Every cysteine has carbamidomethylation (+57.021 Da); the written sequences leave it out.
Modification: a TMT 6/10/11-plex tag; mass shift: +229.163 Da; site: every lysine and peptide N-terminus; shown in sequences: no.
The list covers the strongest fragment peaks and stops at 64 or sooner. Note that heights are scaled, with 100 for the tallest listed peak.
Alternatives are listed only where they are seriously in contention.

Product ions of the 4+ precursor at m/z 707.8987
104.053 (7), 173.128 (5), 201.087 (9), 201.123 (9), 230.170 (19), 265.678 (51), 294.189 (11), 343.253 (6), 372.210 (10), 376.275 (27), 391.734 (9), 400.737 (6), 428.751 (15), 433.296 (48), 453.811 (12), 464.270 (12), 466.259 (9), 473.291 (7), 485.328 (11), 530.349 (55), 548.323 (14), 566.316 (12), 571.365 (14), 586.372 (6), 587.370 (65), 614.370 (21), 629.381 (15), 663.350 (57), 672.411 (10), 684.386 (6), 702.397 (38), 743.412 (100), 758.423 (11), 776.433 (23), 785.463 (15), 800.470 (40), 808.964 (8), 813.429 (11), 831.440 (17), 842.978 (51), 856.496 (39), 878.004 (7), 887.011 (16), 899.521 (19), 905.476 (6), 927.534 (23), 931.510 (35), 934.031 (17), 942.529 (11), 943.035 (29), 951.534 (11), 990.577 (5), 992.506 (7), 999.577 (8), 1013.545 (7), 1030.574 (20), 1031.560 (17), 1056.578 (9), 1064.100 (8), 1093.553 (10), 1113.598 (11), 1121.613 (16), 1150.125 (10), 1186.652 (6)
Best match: IAAEELAEGVKDISLEDGPGK
Reliability: 99%
Calculated monoisotopic mass: 2827.5787 Da | Precursor mass error: -4.6 ppm | Cleavages seen: 19 of 20 | Protein match: cysteine--tRNA ligase (CTHT_0064250, G0SEM2) | Location: 573-593 | Taxon: Chaetomium thermophilum | Order taken from the database: none
Peak assignments: 743.41 [b5], 587.37 [y4], 530.35 [y3], 265.68 [y3++], 842.98 [b12++], 433.30 [y2], 856.50 [b6], 702.40 [y5], 943.04 [b14++], 376.28 [y1], 927.53 [b7], 614.37 [b4], 230.17 [cleaved tag], 899.52 [b13++], 831.44 [y6], 1031.56 [y8], 934.03 [b14-H2O++], 1121.61 [b17++], 887.01 [y13++], 629.38 [int(GVKD)], 785.46 [b11++], 1113.60 [b9], 813.43 [y6-H2O], 485.33 [b3], 951.53 [y14++], 942.53 [y14-H2O++], 294.19 [y4++], 1150.13 [b18++], 1056.58 [b8], 201.09 [int(AE)], 201.12 [int(IS)], 999.58 [b15++], 1064.10 [b16++], 808.96 [y11++], 473.29 [int(KD)], 878.00 [y13-H2O++], 1013.55 [y8-H2O], 684.39 [y5-H2O], 343.25 [b1], 586.37 [a4], 990.58 [b15-H2O++], 173.13 [int(IS-CO)]

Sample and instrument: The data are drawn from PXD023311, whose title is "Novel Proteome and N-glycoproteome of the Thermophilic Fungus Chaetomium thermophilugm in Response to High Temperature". The sample was sourced from Thermochaetoides thermophila. Recorded for this sample: strain: CGMCC 3.17990; material: mycelium; medium: CCM medium; time: 3 days growth; temperature: 30, 50 and 55 °C mixed in one TMT set; fraction: 11. Enzyme: trypsin. Instrument: Q Exactive Plus, HCD.